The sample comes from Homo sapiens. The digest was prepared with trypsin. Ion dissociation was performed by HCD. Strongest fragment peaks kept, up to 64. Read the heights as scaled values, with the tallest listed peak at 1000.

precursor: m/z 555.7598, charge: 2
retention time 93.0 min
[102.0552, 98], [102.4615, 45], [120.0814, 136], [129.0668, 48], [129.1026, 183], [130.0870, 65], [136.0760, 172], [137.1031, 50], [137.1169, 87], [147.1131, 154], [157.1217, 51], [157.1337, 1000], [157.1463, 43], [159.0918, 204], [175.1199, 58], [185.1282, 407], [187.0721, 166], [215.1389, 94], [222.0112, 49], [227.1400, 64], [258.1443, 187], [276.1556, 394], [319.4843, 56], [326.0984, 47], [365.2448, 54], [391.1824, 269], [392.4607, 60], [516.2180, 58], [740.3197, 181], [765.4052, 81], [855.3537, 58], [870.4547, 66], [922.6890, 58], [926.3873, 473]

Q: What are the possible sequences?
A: AIADWYN(deam)EK
Estimated confidence: very high

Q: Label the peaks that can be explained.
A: a(2) = 157.1337, y(7) = 926.3873, b(2) = 185.1282, y(2) = 276.1556, y(3) = 391.1824, imm W = 159.0918, y(2)-H2O = 258.1443, y(1)-H2O = 129.1026, y(5) = 740.3197, imm Y = 136.0760, internal AD = 187.0721, y(1) = 147.1131, imm E = 102.0552, y(1)-NH3 = 130.0870, y(6) = 855.3537

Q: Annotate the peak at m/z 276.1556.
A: The identity of the m/z 276.1556 peak is y(2): the last 2 residues (EK), charge 1+.